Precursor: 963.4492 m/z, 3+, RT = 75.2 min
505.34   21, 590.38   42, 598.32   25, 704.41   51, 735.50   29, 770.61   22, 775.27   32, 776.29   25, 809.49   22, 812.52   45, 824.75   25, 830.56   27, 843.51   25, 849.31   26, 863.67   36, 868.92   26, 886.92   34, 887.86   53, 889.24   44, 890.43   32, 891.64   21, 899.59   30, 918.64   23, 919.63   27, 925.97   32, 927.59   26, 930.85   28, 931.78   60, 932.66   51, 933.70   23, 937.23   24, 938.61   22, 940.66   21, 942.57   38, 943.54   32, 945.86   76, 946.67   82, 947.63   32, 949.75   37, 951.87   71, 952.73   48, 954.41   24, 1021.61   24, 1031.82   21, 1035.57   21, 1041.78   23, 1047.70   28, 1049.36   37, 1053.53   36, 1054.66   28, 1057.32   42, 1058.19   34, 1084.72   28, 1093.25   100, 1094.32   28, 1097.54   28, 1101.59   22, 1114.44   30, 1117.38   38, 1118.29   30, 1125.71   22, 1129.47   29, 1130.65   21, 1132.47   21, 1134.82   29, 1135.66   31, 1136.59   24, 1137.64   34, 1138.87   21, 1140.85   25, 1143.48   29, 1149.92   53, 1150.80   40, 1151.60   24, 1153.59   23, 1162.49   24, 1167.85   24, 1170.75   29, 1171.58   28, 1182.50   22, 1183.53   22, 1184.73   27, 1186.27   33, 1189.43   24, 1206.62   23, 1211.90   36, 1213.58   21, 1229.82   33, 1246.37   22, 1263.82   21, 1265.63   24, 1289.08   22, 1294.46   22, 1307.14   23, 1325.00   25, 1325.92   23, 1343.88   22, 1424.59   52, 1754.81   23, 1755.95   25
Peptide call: METWNLGN[+0.9840]GIIIYNDTYNANPQSMK (0.40); METWNLGNGIIIYNDTYN[+0.9840]ANPQSMK (0.20); METWNLGNGIIIYN[+0.9840]DTYNANPQSMK (0.20); METWN[+0.9840]LGNGIIIYNDTYNANPQSMK (0.10)
Localization is not certain.
Source protein: UDP-N-acetylmuramoyl-tripeptide--D-alanyl-D-alanine ligase (murF, A0A1M5Z744)
Residues: 333-357
Measured neutral mass: 2887.326 Da
Explained peaks (best match): 1093.25 (b19^2+), 1149.92 (b20^2+), 704.41 (y6), 889.24 (y8), 590.38 (y5), 1057.32 (b18^2+ or y19^2+), 1117.38 (b10), 890.43 (y8 isotope), 775.27 (y7 or b6), 1118.29 (b10 isotope), 1114.44 (y20^2+), 1153.59 (y10), 1213.58 (b11-17)

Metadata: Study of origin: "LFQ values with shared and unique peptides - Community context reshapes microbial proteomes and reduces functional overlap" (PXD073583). Sample conditions: medium: YCFA medium. Protein cleavage by trypsin. Fragmentation by CID. Expect fragment mass errors of up to 0.5 m/z.